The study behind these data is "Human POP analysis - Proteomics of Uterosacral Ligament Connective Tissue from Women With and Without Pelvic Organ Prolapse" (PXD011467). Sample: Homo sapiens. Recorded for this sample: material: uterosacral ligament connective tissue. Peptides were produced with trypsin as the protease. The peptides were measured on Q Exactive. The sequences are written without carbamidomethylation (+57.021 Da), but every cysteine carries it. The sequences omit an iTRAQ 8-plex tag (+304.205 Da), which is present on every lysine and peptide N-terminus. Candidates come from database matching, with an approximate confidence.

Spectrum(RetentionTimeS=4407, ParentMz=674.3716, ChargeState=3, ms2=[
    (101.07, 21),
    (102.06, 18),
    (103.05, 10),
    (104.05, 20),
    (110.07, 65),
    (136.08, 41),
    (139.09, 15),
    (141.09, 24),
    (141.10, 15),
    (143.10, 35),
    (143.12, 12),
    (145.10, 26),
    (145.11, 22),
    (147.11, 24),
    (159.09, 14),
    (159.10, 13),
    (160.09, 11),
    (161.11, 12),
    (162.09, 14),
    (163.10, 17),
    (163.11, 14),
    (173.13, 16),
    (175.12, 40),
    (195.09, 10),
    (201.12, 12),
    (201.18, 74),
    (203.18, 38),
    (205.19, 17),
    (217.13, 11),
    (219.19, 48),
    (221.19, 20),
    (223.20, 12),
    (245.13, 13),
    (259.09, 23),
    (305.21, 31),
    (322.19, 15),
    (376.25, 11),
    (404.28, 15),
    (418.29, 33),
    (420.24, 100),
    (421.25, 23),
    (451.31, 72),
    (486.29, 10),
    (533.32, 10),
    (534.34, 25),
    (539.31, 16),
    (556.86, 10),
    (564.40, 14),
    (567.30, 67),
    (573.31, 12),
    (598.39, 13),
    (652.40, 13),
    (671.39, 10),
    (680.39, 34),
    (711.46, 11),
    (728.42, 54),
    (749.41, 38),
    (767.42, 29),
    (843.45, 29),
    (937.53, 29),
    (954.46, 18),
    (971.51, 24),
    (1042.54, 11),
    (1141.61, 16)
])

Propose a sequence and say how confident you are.
- DFISLGLQDGHLVFR 99%

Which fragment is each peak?
immonium Q 101.07; immonium H 110.07; int. IS-28 173.13; y1 175.12; int. GH 195.09; int. IS 201.12; y2 322.19; b1 420.24; y3 421.25; y4 534.34; a2 539.31; b2 567.30; a3 652.40; y5 671.39; b3 680.39; y6 728.42; b4-18 749.41; b4 767.42; y7 843.45; b6 937.53; y8 971.51; y10 1141.61